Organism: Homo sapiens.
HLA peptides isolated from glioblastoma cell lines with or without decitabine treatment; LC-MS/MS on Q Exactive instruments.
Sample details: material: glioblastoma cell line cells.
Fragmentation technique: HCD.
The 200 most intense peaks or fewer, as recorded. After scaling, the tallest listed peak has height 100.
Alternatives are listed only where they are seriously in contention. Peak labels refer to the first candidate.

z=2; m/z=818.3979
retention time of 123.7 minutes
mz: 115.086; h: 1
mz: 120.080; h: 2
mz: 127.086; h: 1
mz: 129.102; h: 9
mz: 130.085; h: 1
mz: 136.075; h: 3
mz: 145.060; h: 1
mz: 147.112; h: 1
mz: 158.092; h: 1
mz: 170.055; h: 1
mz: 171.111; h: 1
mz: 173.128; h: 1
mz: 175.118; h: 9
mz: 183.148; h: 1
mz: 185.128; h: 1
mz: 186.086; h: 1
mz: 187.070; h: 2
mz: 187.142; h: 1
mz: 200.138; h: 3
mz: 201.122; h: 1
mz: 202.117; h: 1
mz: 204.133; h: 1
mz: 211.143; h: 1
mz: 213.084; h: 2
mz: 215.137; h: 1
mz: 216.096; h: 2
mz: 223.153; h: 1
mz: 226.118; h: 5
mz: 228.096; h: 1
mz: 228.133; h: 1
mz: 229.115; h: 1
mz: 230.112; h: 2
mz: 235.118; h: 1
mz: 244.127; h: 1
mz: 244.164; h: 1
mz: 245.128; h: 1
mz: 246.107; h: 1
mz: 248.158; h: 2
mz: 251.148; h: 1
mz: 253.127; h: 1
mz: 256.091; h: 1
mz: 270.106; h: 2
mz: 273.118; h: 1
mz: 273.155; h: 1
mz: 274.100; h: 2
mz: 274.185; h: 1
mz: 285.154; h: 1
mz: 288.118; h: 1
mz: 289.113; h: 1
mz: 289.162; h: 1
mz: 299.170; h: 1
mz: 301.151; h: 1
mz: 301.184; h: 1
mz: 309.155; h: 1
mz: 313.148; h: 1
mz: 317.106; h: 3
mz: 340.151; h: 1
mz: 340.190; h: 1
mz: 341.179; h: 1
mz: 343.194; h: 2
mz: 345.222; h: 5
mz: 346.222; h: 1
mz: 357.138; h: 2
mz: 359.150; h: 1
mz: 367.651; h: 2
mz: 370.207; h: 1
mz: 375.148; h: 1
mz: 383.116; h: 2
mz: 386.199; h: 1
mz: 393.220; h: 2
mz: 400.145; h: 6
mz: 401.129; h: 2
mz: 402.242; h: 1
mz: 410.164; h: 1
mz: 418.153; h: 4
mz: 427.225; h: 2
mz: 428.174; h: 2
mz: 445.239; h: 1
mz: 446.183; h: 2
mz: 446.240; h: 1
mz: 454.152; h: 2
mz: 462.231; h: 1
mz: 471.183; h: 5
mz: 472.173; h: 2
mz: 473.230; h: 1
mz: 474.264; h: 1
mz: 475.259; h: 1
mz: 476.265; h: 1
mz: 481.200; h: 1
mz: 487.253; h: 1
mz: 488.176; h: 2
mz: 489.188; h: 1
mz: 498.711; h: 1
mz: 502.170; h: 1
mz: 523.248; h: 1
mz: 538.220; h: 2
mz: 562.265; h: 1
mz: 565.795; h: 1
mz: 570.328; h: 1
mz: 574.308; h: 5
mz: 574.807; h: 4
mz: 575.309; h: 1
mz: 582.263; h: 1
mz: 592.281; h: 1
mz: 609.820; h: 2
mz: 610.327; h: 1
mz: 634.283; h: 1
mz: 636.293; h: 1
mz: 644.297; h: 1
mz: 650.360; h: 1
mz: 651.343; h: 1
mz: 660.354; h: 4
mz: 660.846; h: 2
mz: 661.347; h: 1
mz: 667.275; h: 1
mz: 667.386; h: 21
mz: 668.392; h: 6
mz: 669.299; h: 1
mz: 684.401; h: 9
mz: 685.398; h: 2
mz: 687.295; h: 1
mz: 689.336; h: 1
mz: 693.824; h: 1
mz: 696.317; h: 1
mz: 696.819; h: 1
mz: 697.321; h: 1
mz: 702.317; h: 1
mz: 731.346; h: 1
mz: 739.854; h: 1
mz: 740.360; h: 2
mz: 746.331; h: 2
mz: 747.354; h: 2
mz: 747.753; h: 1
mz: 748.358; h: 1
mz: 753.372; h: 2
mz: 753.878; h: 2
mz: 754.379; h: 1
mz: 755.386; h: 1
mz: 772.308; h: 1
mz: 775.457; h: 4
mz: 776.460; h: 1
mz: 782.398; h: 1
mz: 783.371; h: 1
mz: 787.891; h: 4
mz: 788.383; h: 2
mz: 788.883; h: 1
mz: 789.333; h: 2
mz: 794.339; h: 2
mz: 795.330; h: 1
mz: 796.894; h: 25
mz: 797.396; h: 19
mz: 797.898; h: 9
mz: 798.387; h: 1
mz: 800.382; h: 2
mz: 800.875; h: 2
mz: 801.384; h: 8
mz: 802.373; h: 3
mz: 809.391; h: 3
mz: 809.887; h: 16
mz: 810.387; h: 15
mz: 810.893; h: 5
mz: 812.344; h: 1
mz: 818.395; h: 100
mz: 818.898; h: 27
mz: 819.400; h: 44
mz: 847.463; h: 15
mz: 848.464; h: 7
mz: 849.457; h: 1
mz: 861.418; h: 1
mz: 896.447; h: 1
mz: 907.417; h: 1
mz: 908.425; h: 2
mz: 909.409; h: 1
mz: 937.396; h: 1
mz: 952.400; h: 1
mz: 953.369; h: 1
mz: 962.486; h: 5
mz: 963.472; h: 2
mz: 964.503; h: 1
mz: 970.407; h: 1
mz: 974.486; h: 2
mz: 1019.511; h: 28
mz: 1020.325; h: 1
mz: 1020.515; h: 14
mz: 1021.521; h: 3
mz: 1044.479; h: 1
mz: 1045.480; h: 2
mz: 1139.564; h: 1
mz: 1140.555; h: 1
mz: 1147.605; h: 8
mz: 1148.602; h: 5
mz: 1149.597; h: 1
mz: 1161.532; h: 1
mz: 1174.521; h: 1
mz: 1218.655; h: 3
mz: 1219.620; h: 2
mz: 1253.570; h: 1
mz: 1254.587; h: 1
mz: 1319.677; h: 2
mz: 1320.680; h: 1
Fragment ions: 175.12 -> y1, 274.19 -> y2, 345.22 -> y3, 474.26 -> y4, 684.40 -> y6, 847.46 -> y7, 962.49 -> y8, 1019.51 -> y9, 1147.61 -> y10, 574.31 -> y10^2, 1218.66 -> y11, 609.82 -> y11^2, 1319.68 -> y12, 660.35 -> y12^2, 753.37 -> y14^2, 317.11 -> b3, 418.15 -> b4, 489.19 -> b5, 789.33 -> b8, 952.40 -> b9, 731.35 -> b14^2, 158.09 -> y1-NH3, 570.33 -> y5-NH3, 667.39 -> y6-NH3, 473.23 -> y8-NH3^2, 565.80 -> y10-NH3^2, 651.34 -> y12-H2O^2, 170.06 -> b2-H2O, 400.15 -> b4-H2O, 471.18 -> b5-H2O, 772.31 -> b8-NH3, 289.11 -> a3, 809.39 -> p-H2O^2, 809.89 -> p-NH3^2, 818.40 -> p^2, 171.11 -> internal AV, 183.15 -> internal PL-CO, 187.07 -> internal GE, 200.14 -> internal AK, 211.14 -> internal PL, 270.11 -> internal GET-H2O, 288.12 -> internal GET, 301.15 -> internal KGD, 301.18 -> internal TAK, 136.08 -> immonium Y, 346.22 -> y3 M+1, 574.81 -> y10^2 M+1, 575.31 -> y10^2 M+2, 610.33 -> y11^2 M+1, 668.39 -> y6-NH3 M+1, 685.40 -> y6 M+1, 753.88 -> y14^2 M+1, 754.38 -> y14^2 M+2, 810.39 -> p-NH3^2 M+1, 810.89 -> p-NH3^2 M+2, 818.90 -> p^2 M+1, 819.40 -> p^2 M+2, 848.46 -> y7 M+1, 1020.52 -> y9 M+1, 1021.52 -> y9 M+2, 1148.60 -> y10 M+1, 1149.60 -> y10 M+2, 1320.68 -> y12 M+1
Assignment: [Carbamyl]-SGETAKGDYPLEAVR (0.99)
Molecular formula: C69H110N20O26
Theoretical neutral mass: 1634.7900 Da
Intensity explained: 66%
Cleavages seen: 12 of 14
Taxon: Homo sapiens